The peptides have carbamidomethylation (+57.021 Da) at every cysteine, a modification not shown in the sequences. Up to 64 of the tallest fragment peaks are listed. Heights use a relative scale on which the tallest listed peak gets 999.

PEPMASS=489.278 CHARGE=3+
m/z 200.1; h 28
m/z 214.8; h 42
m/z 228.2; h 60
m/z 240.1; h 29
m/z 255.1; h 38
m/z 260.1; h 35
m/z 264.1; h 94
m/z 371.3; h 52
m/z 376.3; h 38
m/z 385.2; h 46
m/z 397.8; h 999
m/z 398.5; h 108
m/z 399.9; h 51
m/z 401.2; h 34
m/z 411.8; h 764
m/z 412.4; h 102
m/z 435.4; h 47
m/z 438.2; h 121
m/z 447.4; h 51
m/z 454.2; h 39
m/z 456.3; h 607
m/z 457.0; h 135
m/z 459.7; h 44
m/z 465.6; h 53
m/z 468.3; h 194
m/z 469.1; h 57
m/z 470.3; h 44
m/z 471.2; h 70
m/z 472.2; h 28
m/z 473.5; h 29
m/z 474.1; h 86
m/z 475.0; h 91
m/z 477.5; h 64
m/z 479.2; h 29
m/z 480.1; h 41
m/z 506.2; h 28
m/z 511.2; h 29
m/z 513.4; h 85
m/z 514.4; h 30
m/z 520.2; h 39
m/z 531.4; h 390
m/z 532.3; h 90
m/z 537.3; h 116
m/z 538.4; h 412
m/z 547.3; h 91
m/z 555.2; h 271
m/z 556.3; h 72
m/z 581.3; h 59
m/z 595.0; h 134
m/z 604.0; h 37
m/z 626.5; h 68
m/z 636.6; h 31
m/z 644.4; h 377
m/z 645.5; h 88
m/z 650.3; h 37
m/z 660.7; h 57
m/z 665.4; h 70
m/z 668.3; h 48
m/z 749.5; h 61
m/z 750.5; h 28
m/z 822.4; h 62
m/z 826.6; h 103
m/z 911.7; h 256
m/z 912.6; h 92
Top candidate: HGCTVLT[Dehydrated]ALGTILK (85%)
Monoisotopic mass: 1464.8123 Da
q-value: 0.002
Protein: Myoglobin (Mb, P04247)
Location: 65-78
Precursor neutral mass: 1464.812 Da
Order not shown by the fragments: H1-V5, G10-I12, L13-K14
Assigned peaks:
411.8: b8^2
456.3: y9^2 or b4
538.4: b11-H2O^2
531.4: y5
644.4: y6
555.2: b5
911.7: y9
468.3: b9^2
595.0: b12-H2O^2
438.2: b4-H2O
537.3: b5-H2O
912.6: y9 13C
547.3: b11^2 or y11-H2O^2
532.3: y5 13C
645.5: y6 13C
513.4: y5-H2O
626.5: y6-H2O
822.4: b8
399.9: y8^2
668.3: b6
376.3: b7^2
604.0: b12^2
650.3: b6-H2O
260.1: y2
514.4: y5-H2O 13C

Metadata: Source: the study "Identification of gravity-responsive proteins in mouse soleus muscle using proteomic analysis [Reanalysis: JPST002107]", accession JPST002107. Sample source (organism): Mus musculus. Sample details: strain: C57BL/6J; material: soleus muscle; treatment: hypergravity. The sample was digested using trypsin. Tandem mass spectra were obtained on LTQ Orbitrap Elite. Fragment masses are of low resolution, good to about 0.5 m/z.